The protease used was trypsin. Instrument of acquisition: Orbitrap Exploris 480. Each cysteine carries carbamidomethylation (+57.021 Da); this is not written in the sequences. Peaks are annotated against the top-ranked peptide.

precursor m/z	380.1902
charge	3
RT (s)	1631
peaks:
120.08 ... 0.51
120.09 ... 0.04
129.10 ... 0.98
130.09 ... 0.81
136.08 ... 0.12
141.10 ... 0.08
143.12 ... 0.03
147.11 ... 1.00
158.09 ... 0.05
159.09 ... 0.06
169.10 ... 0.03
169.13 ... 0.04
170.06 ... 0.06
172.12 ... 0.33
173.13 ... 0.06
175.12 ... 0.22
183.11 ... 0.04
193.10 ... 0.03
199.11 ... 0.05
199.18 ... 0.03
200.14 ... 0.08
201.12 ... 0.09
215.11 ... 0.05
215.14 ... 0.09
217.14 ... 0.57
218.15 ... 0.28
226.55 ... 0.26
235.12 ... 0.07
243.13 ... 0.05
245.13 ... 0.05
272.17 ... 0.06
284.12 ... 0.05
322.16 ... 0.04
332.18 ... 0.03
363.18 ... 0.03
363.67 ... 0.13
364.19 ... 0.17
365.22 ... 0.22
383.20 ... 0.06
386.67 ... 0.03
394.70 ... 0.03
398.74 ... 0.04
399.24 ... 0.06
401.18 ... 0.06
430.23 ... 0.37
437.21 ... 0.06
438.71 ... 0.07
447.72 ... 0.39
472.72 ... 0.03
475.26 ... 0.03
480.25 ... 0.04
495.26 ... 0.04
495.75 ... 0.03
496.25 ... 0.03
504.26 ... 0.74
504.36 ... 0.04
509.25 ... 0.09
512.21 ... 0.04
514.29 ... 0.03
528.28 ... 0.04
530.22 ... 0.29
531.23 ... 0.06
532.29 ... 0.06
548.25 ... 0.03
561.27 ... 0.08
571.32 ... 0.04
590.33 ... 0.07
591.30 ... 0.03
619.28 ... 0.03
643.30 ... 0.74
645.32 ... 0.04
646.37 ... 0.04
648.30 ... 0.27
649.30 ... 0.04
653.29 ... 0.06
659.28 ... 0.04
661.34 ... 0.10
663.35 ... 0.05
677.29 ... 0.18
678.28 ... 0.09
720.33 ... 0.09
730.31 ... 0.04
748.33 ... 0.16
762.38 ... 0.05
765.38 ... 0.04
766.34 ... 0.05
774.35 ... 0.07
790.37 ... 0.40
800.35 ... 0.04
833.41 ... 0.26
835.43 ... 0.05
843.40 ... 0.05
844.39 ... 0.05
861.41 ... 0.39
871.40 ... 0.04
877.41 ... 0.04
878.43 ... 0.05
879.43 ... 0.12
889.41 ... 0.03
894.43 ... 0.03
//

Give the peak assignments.
147.11	y1
218.15	y2
365.22	y3
183.11	y3^2+
480.25	y4
383.20	y6^2+
894.43	y7
447.72	y7^2+
504.26	y8^2+
245.13	b2
774.35	b6
129.10	y1-H2O
130.09	y1-NH3
200.14	y2-H2O
201.12	y2-NH3
877.41	y7-NH3
438.71	y7-H2O^2+
495.26	y8-H2O^2+
495.75	y8-NH3^2+
217.14	a2
399.24	int LER
401.18	int RED
530.22	int ERED
548.25	int REDF
120.08	F immonium
496.25	y8-NH3^2+ isotope

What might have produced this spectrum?
MLEREDFAK - very high, 99%